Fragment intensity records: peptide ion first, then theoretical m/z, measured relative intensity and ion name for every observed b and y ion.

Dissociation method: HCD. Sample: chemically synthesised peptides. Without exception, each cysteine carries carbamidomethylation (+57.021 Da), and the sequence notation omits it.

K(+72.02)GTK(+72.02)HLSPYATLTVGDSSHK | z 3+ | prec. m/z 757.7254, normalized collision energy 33
147.113 ... 108 (y(1)); 258.145 ... 75 (b(2)); 284.172 ... 138 (y(2)); 348.687 ... 46 (b(5) 2+);
359.193 ... 62 (b(3)); 371.204 ... 86 (y(3)); 448.745 ... 185 (b(7) 2+); 458.236 ... 266 (y(4));
497.272 ... 191 (b(8) 2+); 522.770 ... 53 (y(10) 2+); 559.309 ... 46 (b(4)); 573.263 ... 46 (y(5));
578.803 ... 182 (b(9) 2+); 614.322 ... 212 (b(10) 2+); 630.284 ... 757 (y(6)); 664.846 ... 168 (b(11) 2+);
696.367 ... 273 (b(5)); 729.353 ... 420 (y(7)); 809.452 ... 244 (b(6)); 830.400 ... 999 (y(8));
896.484 ... 647 (b(7)); 943.484 ... 226 (y(9)); 993.536 ... 35 (b(8)); 1044.532 ... 314 (y(10));
1115.569 ... 184 (y(11)); 1156.600 ... 135 (b(9)); 1227.637 ... 194 (b(10)); 1328.684 ... 58 (b(11))

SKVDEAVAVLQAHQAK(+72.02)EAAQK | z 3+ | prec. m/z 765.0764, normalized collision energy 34
147.113 ... 353 (y(1)); 216.134 ... 999 (b(2)); 275.171 ... 220 (y(2)); 315.203 ... 573 (b(3));
346.208 ... 233 (y(3)); 365.193 ... 94 (b(7) 2+); 417.246 ... 206 (y(4)); 430.230 ... 150 (b(4));
541.783 ... 136 (y(9) 2+); 546.288 ... 134 (y(5)); 559.272 ... 78 (b(5)); 630.309 ... 179 (b(6));
697.873 ... 203 (y(12) 2+); 729.378 ... 179 (b(7)); 746.404 ... 145 (y(6)); 747.407 ... 260 (y(13) 2+);
774.412 ... 123 (b(15) 2+); 782.926 ... 567 (y(14) 2+); 800.415 ... 194 (b(8)); 817.441 ... 362 (y(7));
832.460 ... 328 (y(15) 2+); 867.979 ... 248 (y(16) 2+); 899.483 ... 205 (b(9)); 932.500 ... 124 (y(17) 2+);
945.500 ... 324 (y(8)); 974.510 ... 63 (b(18) 2+); 990.013 ... 425 (y(18) 2+); 1039.547 ... 348 (y(19) 2+);
1082.559 ... 523 (y(9)); 1153.596 ... 403 (y(10)); 1281.655 ... 259 (y(11)); 1394.739 ... 381 (y(12));
1493.807 ... 170 (y(13)); 1564.844 ... 224 (y(14))

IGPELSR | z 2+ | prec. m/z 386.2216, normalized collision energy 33
171.113 ... 123 (b(2)); 175.119 ... 489 (y(1)); 262.151 ... 177 (y(2)); 301.169 ... 367 (y(5) 2+);
329.680 ... 353 (y(6) 2+); 375.235 ... 421 (y(3)); 397.208 ... 24 (b(4)); 504.278 ... 599 (y(4));
601.330 ... 301 (y(5)); 658.352 ... 999 (y(6))

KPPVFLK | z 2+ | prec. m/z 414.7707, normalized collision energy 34
147.113 ... 792 (y(1)); 226.155 ... 168 (b(2)); 260.197 ... 488 (y(2)); 302.197 ... 134 (y(5) 2+);
350.723 ... 358 (y(6) 2+); 407.265 ... 391 (y(3)); 422.276 ... 35 (b(4)); 506.334 ... 93 (y(4));
569.345 ... 82 (b(5)); 603.386 ... 831 (y(5)); 682.429 ... 116 (b(6)); 700.439 ... 999 (y(6))

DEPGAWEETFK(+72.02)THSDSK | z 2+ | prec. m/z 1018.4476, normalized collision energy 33
147.113 ... 95 (y(1)); 234.145 ... 602 (y(2)); 245.077 ... 311 (b(2)); 349.172 ... 248 (y(3));
399.151 ... 296 (b(4)); 436.204 ... 559 (y(4)); 470.188 ... 365 (b(5)); 573.263 ... 720 (y(5));
674.310 ... 913 (y(6)); 783.857 ... 117 (y(12) 2+); 874.427 ... 492 (y(7)); 896.413 ... 742 (y(15) 2+);
1021.495 ... 581 (y(8)); 1122.543 ... 800 (y(9)); 1251.585 ... 757 (y(10)); 1380.628 ... 999 (y(11));
1566.707 ... 606 (y(12)); 1694.766 ... 124 (y(14))

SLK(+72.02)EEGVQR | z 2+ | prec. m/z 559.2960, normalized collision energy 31
175.119 ... 384 (y(1)); 201.123 ... 264 (b(2)); 294.659 ... 1 (y(5) 2+); 303.178 ... 171 (y(2));
330.166 ... 183 (b(5) 2+); 401.239 ... 338 (b(3)); 402.246 ... 124 (y(3)); 459.238 ... 983 (y(7) 2+);
515.780 ... 59 (y(8) 2+); 530.282 ... 39 (b(4)); 588.310 ... 588 (y(5)); 659.325 ... 13 (b(5));
716.346 ... 12 (b(6)); 717.353 ... 999 (y(6)); 815.415 ... 8 (b(7)); 917.469 ... 796 (y(7));
943.473 ... 2 (b(8)); 1030.553 ... 4 (y(8))

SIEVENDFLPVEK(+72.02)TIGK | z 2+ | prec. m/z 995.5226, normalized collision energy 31
147.113 ... 75 (y(1)); 201.123 ... 999 (b(2)); 204.134 ... 320 (y(2)); 317.218 ... 88 (y(3));
330.166 ... 781 (b(3)); 418.266 ... 204 (y(4)); 429.234 ... 193 (b(4)); 558.277 ... 179 (b(5));
618.382 ... 352 (y(5)); 747.425 ... 369 (y(6)); 787.347 ... 76 (b(7)); 943.546 ... 652 (y(8));
952.007 ... 53 (y(16) 2+); 1056.630 ... 218 (y(9)); 1203.698 ... 31 (y(10)); 1561.811 ... 123 (y(13))

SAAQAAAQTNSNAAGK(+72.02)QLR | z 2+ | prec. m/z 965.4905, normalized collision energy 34
159.076 ... 137 (b(2)); 175.119 ... 999 (y(1)); 230.114 ... 143 (b(3)); 288.203 ... 108 (y(2));
416.262 ... 131 (y(3)); 429.209 ... 202 (b(5)); 673.399 ... 171 (y(5)); 744.436 ... 206 (y(6));
1016.548 ... 349 (y(9))

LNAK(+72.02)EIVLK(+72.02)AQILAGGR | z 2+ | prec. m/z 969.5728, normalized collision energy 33
175.119 ... 95 (y(1)); 228.134 ... 220 (b(2)); 232.140 ... 27 (y(2)); 289.162 ... 154 (y(3));
299.171 ... 176 (b(3)); 360.199 ... 235 (y(4)); 473.283 ... 250 (y(5)); 499.287 ... 105 (b(4));
586.367 ... 140 (y(6)); 628.330 ... 213 (b(5)); 714.426 ... 230 (y(7)); 741.414 ... 135 (b(6));
785.463 ... 632 (y(8)); 840.483 ... 86 (b(7)); 953.567 ... 27 (b(8)); 985.579 ... 807 (y(9));
1098.663 ... 999 (y(10)); 1153.683 ... 20 (b(9)); 1197.731 ... 997 (y(11)); 1224.720 ... 12 (b(10));
1310.815 ... 601 (y(12)); 1439.858 ... 602 (y(13)); 1639.974 ... 99 (y(14)); 1711.011 ... 52 (y(15))

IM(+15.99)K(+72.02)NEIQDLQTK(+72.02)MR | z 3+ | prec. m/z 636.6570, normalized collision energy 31
175.119 ... 999 (y(1)); 261.127 ... 53 (b(2)); 288.147 ... 91 (b(4) 2+); 304.165 ... 49 (y(4) 2+);
306.159 ... 152 (y(2)); 409.210 ... 210 (b(6) 2+); 424.737 ... 8 (y(6) 2+); 461.243 ... 176 (b(3));
506.276 ... 192 (y(3)); 546.279 ... 9 (y(8) 2+); 575.286 ... 202 (b(4)); 607.323 ... 724 (y(4));
701.848 ... 14 (b(11) 2+); 704.328 ... 595 (b(5)); 724.364 ... 179 (y(11) 2+); 735.382 ... 841 (y(5));
817.412 ... 57 (b(6)); 824.422 ... 29 (y(12) 2+); 848.466 ... 233 (y(6)); 867.426 ... 469 (b(13) 2+);
945.471 ... 85 (b(7)); 963.493 ... 335 (y(7)); 1060.498 ... 91 (b(8)); 1091.551 ... 140 (y(8))

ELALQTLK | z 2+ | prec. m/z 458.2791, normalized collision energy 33
147.113 ... 398 (y(1)); 243.134 ... 145 (b(2)); 245.155 ... 9 (y(4) 2+); 260.197 ... 259 (y(2));
301.697 ... 40 (y(5) 2+); 314.171 ... 36 (b(3)); 337.216 ... 14 (y(6) 2+); 361.245 ... 509 (y(3));
489.303 ... 599 (y(4)); 602.387 ... 640 (y(5)); 673.424 ... 999 (y(6)); 786.508 ... 60 (y(7))